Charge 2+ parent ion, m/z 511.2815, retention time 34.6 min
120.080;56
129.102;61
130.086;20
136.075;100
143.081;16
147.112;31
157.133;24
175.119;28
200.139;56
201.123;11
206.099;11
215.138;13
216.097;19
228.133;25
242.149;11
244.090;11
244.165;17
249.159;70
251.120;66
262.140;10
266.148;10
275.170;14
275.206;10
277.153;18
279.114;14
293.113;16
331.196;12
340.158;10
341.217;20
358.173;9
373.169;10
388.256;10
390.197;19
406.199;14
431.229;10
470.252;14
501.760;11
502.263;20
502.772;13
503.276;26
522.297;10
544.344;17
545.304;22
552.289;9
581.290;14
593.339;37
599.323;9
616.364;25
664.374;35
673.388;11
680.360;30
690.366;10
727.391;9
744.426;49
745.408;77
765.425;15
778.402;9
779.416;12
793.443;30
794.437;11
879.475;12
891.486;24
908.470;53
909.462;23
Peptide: IYELLNEK
Confidence: 99%
Runners-up: nothing close
Mods: none; Formula: C47H76N10O15; Cleavages seen: 6 of 7; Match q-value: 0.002; Source protein: Protein zwilch homolog (zwl-1, Q95XP9); Position in protein: 496-503; Taxon: Caenorhabditis elegans
Fragment assignments: immonium Y = 136.075 | y6 = 745.408 | a2 = 249.159 | y1-H2O = 129.102 | y7 = 908.470 | y1 = 147.112 | y4 = 503.276 | y5 = 616.364 | y1-NH3 = 130.086 | int(LLN) = 341.217 | y3 = 390.197 | b2 = 277.153 | b3 = 406.199 | precursor-NH3++ = 502.772 | y3-NH3 = 373.169 | y6-H2O = 727.391

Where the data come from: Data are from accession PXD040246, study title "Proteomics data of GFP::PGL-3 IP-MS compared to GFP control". The sample was taken from Caenorhabditis elegans. Sample conditions: material: embryos; treatment: heat stress (26 °C); extract: GFP-Trap immunoprecipitation. Peptides were generated by digestion with trypsin. Instrument: Orbitrap Exploris 480; fragmentation: HCD.